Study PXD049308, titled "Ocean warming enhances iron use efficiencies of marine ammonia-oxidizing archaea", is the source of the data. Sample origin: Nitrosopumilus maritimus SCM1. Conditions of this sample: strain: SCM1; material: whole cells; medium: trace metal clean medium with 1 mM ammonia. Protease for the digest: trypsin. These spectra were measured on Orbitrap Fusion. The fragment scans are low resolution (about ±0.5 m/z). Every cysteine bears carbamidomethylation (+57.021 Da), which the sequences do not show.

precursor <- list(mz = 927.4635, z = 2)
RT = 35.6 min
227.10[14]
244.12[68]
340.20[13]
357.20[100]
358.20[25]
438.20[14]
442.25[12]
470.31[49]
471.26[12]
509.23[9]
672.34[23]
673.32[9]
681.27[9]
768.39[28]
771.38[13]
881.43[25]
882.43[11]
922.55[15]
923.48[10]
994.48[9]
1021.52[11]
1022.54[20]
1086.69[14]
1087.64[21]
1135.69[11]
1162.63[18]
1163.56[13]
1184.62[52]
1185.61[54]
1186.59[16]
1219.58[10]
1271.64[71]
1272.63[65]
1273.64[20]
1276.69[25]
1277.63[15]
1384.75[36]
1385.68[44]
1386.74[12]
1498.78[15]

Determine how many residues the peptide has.
Peptide length = 17 residues.

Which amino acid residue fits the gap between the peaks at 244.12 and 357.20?
The peaks are 113.08 apart, matching leucine or isoleucine (L/I) with residue mass 113.08.

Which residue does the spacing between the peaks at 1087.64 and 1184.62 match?
Here the gap is 96.98, a match for proline (P) with its residue mass of 97.05.

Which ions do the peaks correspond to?
438.20  y3 +CMK
509.23  y4 +A
672.34  y5 +Y
771.38  y6 +V
1087.64  y10
1184.62  y11 +P
1271.64  y12 +S
1384.75  y13 +I
244.12  b2 +DQ
357.20  b3 +L
470.31  b4 +L
227.10  b2-NH3
340.20  b3-NH3
994.48  b10-H2O
442.25  a4
358.20  b3 M+1
471.26  b4 M+1
673.32  y5 M+1
1272.63  y12 M+1

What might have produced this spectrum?
1) DQLLISPSSAAVYACMK, probability 99%

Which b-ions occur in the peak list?
b2, b3 and b4.